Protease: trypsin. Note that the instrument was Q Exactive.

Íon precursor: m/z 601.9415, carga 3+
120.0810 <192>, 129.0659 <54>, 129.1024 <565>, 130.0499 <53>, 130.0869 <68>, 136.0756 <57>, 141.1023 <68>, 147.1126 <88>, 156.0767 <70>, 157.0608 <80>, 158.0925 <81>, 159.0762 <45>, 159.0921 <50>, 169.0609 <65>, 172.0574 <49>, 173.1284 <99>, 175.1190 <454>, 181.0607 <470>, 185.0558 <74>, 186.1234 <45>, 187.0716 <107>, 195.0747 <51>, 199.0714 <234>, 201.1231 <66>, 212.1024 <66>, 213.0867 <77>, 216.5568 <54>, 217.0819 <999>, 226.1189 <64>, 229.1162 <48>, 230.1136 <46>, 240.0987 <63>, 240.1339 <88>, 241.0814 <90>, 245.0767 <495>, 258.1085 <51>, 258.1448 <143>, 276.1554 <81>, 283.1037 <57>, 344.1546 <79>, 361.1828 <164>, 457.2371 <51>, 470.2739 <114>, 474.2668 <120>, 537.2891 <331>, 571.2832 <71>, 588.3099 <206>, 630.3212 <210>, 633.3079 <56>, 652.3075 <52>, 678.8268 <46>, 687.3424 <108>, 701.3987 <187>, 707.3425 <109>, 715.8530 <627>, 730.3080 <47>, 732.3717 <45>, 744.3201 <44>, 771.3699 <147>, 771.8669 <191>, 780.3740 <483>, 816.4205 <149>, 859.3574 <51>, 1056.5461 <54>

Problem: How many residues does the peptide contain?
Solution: It has 16 residues.

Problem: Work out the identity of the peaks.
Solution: 175.1190 is y1 +R, 361.1828 is y3 +GE, 474.2668 is y4 +L, 588.3099 is y5 +N, 701.3987 is y6 +I, 816.4205 is y7 +D, 537.2891 is y9(2+) +TR, 630.3212 is y11(2+) +GE, 687.3424 is y12(2+) +N, 715.8530 is y13(2+) +G, 780.3740 is y14(2+) +E, 245.0767 is b2 +DE, 158.0925 is y1-NH3, 344.1546 is y3-NH3, 457.2371 is y4-NH3, 571.2832 is y5-NH3, 1056.5461 is y9-NH3, 678.8268 is y12-NH3(2+), 707.3425 is y13-NH3(2+), 771.3699 is y14-H2O(2+), 771.8669 is y14-NH3(2+), 217.0819 is a2, 159.0762 is EG-CO internal, 169.0609 is EG-H2O internal, 187.0716 is EG internal, 201.1231 is DI-CO internal, 229.1162 is DI internal

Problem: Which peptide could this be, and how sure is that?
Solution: DEEGNGETRDINLGER 99%

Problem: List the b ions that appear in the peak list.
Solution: b2.

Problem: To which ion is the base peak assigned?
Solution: m/z 217.0819 corresponds to a2, i.e. the first 2 residues (DE), charge 1+, minus CO.

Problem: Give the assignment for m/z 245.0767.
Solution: The signal at m/z 245.0767 is annotated b2: the first 2 residues (DE), charge 1+.